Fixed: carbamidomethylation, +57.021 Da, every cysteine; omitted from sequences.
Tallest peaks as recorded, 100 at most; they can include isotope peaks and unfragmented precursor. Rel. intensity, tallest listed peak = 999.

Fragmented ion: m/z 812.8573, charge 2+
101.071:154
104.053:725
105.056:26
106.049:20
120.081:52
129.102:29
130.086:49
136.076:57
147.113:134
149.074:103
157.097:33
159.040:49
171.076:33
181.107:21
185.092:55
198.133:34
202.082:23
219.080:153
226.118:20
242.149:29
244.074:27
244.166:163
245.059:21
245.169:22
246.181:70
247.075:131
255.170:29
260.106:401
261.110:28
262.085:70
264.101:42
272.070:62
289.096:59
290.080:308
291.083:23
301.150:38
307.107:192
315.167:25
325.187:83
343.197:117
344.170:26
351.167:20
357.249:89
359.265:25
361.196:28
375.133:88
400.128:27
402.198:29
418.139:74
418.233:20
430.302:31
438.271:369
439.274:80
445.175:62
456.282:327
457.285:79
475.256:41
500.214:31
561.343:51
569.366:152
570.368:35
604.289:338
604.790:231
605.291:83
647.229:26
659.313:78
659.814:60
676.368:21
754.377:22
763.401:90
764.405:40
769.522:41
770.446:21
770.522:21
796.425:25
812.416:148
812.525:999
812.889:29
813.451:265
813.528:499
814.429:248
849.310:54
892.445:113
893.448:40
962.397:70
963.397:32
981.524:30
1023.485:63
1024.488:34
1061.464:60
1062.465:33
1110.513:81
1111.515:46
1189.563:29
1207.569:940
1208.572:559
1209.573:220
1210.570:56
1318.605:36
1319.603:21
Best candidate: (carb)-DMQPSMESDMALVK
Conf.: 99%
Mods: carbamylation on the N-terminus
Matched intensity: 53%
Protein: Microtubule-associated protein 4 (MAP4, P27816)
Protein positions: 291-304
Order taken from the database: none
Assignments: 147.113 is y1 +K, 246.181 is y2 +V, 359.265 is y3 +L, 430.302 is y4 +A, 561.343 is y5 +M, 676.368 is y6 +D, 763.401 is y7 +S, 892.445 is y8 +E, 1023.485 is y9 +M, 1110.513 is y10 +S, 1207.569 is y11 +P, 604.289 is y11 2+, 159.040 is b1 +(carb)-D, 290.080 is b2 +M, 418.139 is b3 +Q, 129.102 is y1-H2O, 130.086 is y1-NH3, 1189.563 is y11-H2O, 1318.605 is y12-NH3, 659.313 is y12-H2O 2+, 272.070 is b2-H2O, 400.128 is b3-H2O, 262.085 is a2, 157.097 is int. PS-CO, 185.092 is int. PS, 219.080 is int. SM, 226.118 is int. QP, 247.075 is int. DM, 260.106 is int. MQ, 445.175 is int. PSME, 101.071 is Imm-Q, 104.053 is Imm-M, 105.056 is Imm-M isotope, 261.110 is int. MQ isotope, 291.083 is b2 isotope, 604.790 is y11 2+ isotope, 605.291 is y11 2+ 2nd isotope, 659.814 is y12-H2O 2+ isotope, 764.405 is y7 isotope, 893.448 is y8 isotope, 1024.488 is y9 isotope, 1111.515 is y10 isotope, 1208.572 is y11 isotope, 1209.573 is y11 2nd isotope, 1210.570 is y11 3rd isotope, 1319.603 is y12-NH3 isotope

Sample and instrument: Derived from Homo sapiens. Sample details: material: cells; strain: 143B.TK- and its rho0 derivative (mixed); method: SILAC labelling, Q Exactive; silac mix: rho0 cells versus parental 143B.TK- cells. Protease for the digest: trypsin. Precursors were fragmented using HCD.